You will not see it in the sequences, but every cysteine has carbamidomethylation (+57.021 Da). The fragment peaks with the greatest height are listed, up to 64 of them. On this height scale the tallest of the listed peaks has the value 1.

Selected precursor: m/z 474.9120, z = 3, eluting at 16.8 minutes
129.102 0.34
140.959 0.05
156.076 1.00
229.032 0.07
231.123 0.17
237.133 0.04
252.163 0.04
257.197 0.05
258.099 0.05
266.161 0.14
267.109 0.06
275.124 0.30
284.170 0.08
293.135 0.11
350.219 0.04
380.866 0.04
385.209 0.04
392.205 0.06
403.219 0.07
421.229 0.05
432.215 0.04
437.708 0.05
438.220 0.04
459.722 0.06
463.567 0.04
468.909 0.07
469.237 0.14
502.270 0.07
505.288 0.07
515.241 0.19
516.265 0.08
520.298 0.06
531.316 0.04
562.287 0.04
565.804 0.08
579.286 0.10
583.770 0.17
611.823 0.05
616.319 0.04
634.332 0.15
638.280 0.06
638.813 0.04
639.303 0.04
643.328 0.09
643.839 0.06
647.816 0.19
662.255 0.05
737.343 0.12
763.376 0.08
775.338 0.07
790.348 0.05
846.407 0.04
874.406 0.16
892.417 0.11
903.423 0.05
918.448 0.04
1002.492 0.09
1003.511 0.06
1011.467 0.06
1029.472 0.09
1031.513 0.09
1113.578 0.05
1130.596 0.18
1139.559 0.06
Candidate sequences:
1) KKHHEEEIVHH | near certain
Molecular formula: C62H95N21O18
Precursor error: -1.6 ppm
Intensity explained: 73%
Backbone bonds with an ion: 10 of 10
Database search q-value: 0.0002
Taxon: Homo sapiens
Observed mass: 1421.714 Da
Peak annotations:
- 156.08: y1
- 129.10: b2^2
- 275.12: y2-H2O
- 647.82: y10^2
- 515.24: y8^2
- 1130.60: b9
- 583.77: y9^2
- 874.41: y7-H2O
- 634.33: y5
- 266.16: b4^2
- 469.24: p-NH3^3
- 293.14: y2
- 892.42: y7
- 1029.47: y8
- 643.33: b5-NH3
- 1031.51: b8
- 565.80: b9^2
- 763.38: y6
- 516.27: b8^2
- 505.29: y4
- 403.22: internal-KHH
- 468.91: p-H2O^3
- 392.21: y3
- 1011.47: y8-H2O
- 459.72: b7^2
- 267.11: internal-HE
- 257.20: b2
- 1113.58: b9-NH3
- 437.71: y7-H2O^2
- 616.32: y5-H2O
- 531.32: b4
- 237.13: internal-VH
- 918.45: b7
- 432.22: y10^3
- 639.30: y10-NH3^2
- 350.22: internal-IVH
- 638.81: y10-H2O^2

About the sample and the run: Derived from Homo sapiens. The sample: material: frontal cortex; clinical group: Alzheimer's disease. Digested with Lys-N. Peptides were fragmented with HCD and the spectra were recorded on Orbitrap Eclipse.